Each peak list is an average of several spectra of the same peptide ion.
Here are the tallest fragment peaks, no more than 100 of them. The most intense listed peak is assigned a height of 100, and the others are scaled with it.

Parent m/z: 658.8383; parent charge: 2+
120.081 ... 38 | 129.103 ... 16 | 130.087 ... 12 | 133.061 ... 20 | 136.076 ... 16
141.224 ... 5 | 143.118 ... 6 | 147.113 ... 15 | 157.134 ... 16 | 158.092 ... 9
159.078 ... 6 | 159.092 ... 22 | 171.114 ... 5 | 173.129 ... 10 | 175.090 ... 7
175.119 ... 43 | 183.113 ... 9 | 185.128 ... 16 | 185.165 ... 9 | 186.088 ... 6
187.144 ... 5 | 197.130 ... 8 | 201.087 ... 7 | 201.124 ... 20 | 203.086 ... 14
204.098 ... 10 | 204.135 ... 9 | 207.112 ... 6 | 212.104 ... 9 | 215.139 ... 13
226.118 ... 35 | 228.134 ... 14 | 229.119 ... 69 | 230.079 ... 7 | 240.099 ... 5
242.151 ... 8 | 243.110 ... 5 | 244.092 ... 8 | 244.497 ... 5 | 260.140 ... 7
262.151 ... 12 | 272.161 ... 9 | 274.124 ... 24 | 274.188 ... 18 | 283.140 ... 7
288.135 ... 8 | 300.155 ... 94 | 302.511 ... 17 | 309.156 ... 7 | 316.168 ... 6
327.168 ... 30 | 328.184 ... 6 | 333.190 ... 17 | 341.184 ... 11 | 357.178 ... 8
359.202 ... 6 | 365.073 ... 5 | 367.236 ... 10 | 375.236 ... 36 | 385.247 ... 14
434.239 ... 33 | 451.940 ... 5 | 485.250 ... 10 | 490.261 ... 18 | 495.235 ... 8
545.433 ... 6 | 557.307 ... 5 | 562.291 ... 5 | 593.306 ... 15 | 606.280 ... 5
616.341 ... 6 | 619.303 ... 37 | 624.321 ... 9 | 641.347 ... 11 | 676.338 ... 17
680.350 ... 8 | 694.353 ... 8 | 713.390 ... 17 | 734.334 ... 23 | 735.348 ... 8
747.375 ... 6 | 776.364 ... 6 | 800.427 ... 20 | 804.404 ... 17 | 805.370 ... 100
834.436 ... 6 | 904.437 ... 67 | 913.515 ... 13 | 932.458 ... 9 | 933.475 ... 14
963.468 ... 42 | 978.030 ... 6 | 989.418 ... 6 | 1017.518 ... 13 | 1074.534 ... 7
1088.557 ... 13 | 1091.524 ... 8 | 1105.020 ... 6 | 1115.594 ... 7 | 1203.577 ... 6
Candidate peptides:
* LDALVADEDLSR - almost certain, 99%
Modified residues: none
Chemical formula: C55H93N15O22
Theoretical neutral mass: 1315.6620 Da
Backbone bonds with an ion: 11 of 11
Protein match: ATP-dependent protease ATPase subunit HslU (hslU, P0A6H5)
Location: 429-440
Protein's organism: Escherichia coli
Order not shown by the fragments: none
Explained peaks: 175.119: y1+ | 262.151: y2+ | 375.236: y3+ | 490.261: y4+ | 619.303: y5+ | 734.334: y6+ | 805.370: y7+ | 904.437: y8+ | 1017.518: y9+ | 1088.557: y10+ | 1203.577: y11+ | 229.119: b2+ | 300.155: b3+ | 158.092: y1-NH3+ | 201.124: a2+ | 272.161: a3+ | 735.348: y6+ isotope

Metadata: Species sampled: Escherichia coli. The peptide ions were fragmented by HCD.